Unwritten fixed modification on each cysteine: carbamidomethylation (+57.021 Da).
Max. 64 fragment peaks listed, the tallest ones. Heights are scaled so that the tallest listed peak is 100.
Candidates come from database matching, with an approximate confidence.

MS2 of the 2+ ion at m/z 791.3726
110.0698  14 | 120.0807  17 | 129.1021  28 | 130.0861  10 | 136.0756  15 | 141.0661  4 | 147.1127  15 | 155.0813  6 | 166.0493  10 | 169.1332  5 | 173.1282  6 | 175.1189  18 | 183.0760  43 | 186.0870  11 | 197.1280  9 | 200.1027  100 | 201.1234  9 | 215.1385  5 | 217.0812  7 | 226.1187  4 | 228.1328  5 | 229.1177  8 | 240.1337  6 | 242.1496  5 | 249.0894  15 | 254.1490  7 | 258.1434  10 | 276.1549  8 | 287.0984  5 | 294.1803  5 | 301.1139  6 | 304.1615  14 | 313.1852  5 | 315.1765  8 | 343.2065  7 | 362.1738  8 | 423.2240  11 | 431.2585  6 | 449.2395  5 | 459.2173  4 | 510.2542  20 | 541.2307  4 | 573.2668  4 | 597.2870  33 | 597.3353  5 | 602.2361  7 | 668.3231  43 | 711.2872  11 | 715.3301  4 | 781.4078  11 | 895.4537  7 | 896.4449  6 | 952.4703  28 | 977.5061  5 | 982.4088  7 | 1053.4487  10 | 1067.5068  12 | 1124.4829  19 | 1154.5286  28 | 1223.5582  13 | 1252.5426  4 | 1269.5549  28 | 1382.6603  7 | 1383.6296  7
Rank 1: AQIDSN(+0.98)GNIASSFEK (0.99)
Elemental formula: C66H104N18O27
Precursor error: -0.7 ppm
Share of listed intensity explained: 62%
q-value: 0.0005
Source protein: Putative mitochondrial import receptor subunit tom40 (G4VRE1)
Location: 273-287
Species: Schistosoma mansoni
Observed mass: 1580.731 Da
Residues whose order the peaks leave open: A1-Q2
Matched peaks: 120.0807 [F immonium]; 129.1021 [y1-H2O]; 130.0861 [y1-NH3]; 147.1127 [y1]; 183.0760 [b2-NH3]; 200.1027 [b2]; 201.1234 [internal ID-CO]; 228.1328 [internal NI]; 229.1177 [internal ID]; 242.1496 [internal QI]; 258.1434 [y2-H2O]; 276.1549 [y2]; 287.0984 [internal N(+0.98)GN]; 313.1852 [b3]; 423.2240 [y3]; 510.2542 [y4]; 597.2870 [y5]; 668.3231 [y6]; 781.4078 [y7]; 895.4537 [y8]; 952.4703 [y9]; 1067.5068 [y10]; 1154.5286 [y11]; 1252.5426 [y12-NH3]; 1269.5549 [y12]

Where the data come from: The sample under study is from Schistosoma mansoni. Sample details: material: male head; time: adult, 45 days after mouse infection; sex: male. Proteins were cut into peptides with trypsin.